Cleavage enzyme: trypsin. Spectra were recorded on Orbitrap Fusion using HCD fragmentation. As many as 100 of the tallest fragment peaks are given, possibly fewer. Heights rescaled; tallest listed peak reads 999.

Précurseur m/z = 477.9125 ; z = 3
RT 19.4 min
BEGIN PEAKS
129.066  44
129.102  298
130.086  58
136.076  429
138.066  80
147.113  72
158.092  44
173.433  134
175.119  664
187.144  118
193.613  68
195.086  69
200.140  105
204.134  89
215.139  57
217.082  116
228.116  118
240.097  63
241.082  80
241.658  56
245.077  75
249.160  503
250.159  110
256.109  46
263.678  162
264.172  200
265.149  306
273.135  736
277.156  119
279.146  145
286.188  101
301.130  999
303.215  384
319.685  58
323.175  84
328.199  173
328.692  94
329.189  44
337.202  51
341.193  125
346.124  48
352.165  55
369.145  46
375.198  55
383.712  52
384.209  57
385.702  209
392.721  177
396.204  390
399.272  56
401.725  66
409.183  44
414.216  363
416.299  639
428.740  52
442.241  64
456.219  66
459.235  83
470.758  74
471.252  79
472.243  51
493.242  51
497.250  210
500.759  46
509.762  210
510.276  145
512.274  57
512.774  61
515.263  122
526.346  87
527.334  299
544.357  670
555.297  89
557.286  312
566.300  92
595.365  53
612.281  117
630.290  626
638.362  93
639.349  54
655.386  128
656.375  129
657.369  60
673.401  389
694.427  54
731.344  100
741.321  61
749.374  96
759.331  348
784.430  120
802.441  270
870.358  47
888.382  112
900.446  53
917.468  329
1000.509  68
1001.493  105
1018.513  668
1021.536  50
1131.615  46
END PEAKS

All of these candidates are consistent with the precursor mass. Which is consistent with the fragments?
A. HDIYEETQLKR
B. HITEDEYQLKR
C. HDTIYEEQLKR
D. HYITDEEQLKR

HYITDEEQLKR, labeled D. Matching the b and y ions to the spectrum gives 5 for A, 5 for B, 11 for C and 20 for D.

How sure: confident
Fragment annotation: b2 = 301.130, a2 = 273.135, y4 = 544.357, y8 = 1018.513, y1 = 175.119, y3 = 416.299, b5 = 630.290, int YI-CO = 249.160, imm(Y) = 136.076, b3-H2O = 396.204, y5 = 673.401, y2 = 303.215, b3 = 414.216, b6 = 759.331, y7 = 917.468, y4-NH3 = 527.334, y6 = 802.441, y8²⁺ = 509.762, b4-H2O = 497.250, y4-NH3²⁺ = 264.172, y6-H2O²⁺ = 392.721, y5-H2O²⁺ = 328.199, y5-NH3 = 656.375, y5-H2O = 655.386, b4 = 515.263, y6-H2O = 784.430, int YI = 277.156, int IT-CO = 187.144, b5-H2O = 612.281, int TD = 217.082, b7 = 888.382, y3-NH3²⁺ = 200.140, y8-NH3 = 1001.493, y2-NH3 = 286.188, y5-NH3²⁺ = 328.692, y9²⁺ = 566.300, y4-H2O = 526.346, y7²⁺ = 459.235, int DE = 245.077, y8-H2O = 1000.509, y6²⁺ = 401.725, b6-H2O = 741.321, int IT = 215.139, y3-NH3 = 399.272, y7-NH3 = 900.446, p-NH3³⁺ = 472.243, y5²⁺ = 337.202, int TDE = 346.124, b7-H2O = 870.358, y9 = 1131.615, y8-H2O²⁺ = 500.759, y1-NH3 = 158.092